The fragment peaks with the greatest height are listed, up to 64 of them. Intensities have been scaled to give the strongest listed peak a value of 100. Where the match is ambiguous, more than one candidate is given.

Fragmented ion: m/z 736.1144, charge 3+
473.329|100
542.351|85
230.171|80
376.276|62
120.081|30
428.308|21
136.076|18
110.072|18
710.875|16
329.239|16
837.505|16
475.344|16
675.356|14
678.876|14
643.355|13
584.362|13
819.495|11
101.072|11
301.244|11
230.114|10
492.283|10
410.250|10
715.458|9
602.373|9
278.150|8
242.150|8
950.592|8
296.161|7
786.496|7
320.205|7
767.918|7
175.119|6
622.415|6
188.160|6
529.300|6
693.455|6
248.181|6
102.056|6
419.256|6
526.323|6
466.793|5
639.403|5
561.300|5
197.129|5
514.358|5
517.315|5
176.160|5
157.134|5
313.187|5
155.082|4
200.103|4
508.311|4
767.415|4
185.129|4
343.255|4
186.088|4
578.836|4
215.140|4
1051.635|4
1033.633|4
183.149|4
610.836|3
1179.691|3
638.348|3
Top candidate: (tmt)-VVNPPTLTQLQALEPK(tmt) (confidence 99%)
Modifications: a TMT 6/10/11-plex tag on the N-terminus and a TMT 6/10/11-plex tag on K16
Formula: C95[13C]8H174N22[15N]2O28
Precursor error: +3.4 ppm
Explained intensity: 67%
Bonds covered: 13 of 15
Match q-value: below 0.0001
From protein: Acyl-coenzyme A thioesterase 8 (Acot8, P58137)
Location: 190-205
Taxon: Mus musculus
Peak assignments: y1 at 376.28; y2 at 473.33; y3 at 602.37; y4 at 715.46; y5 at 786.50; b1 at 329.24; b2 at 428.31; b3 at 542.35; b4 at 639.40; b6 at 837.51; b7 at 950.59; b8 at 1051.64; b9 at 1179.69; y3-H2O at 584.36; b6-H2O at 819.50; b8-H2O at 1033.63; a1 at 301.24; a3 at 514.36; internal AL-CO at 157.13; internal AL at 185.13; internal TL-H2O at 197.13; internal QA at 200.10; internal TL at 215.14; internal TQ at 230.11; internal QL at 242.15; internal PPT-H2O at 278.15; internal PPT at 296.16; internal LQA at 313.19; internal PPTLTQ at 638.35; Q immonium at 101.07; E immonium at 102.06; cleaved tag at 230.17

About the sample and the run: organism=Mus musculus. Gastrocnemius or tibialis anterior lysed in SDC, trypsin digested, TMT 10-plex labeled, high-pH fractionated into 12 fractions; nanoLC (EASY-nLC 1000, C18, 90 min gradient) on Q Exactive HF, HCD. The protease used was trypsin. What were the spectra measured on? Q Exactive HF.